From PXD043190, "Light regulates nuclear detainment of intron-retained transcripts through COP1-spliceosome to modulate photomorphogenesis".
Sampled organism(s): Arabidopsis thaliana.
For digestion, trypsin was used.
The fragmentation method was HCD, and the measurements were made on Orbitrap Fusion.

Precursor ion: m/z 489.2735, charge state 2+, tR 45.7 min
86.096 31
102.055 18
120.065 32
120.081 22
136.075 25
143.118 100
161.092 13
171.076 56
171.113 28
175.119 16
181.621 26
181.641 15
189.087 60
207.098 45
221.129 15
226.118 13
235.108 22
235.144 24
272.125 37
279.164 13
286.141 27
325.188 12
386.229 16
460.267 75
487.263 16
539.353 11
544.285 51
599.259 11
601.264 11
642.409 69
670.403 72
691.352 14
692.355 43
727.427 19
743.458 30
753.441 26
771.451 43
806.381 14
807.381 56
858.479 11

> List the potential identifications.
#1 RFVGPITST (confidence 99%)

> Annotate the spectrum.
120.065 is y1, 207.098 is y2, 460.267 is b4, 279.164 is b5^2, 670.403 is b6, 771.451 is b7, 386.229 is b7^2, 858.479 is b8, 102.055 is y1-H2O, 189.087 is y2-H2O, 753.441 is b7-H2O, 642.409 is a6, 743.458 is a7, 86.096 is imm(L/I), 120.081 is imm(F)

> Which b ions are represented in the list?
b4, b5, b6, b7 and b8.

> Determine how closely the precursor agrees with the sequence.
The expected m/z is 489.2744, making the error -1.8 ppm.

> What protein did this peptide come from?
Cycloartenol synthase (CAS1, P38605), residues 272 to 280; number of other genes with the same peptide: 3.

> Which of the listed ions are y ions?
y1 and y2.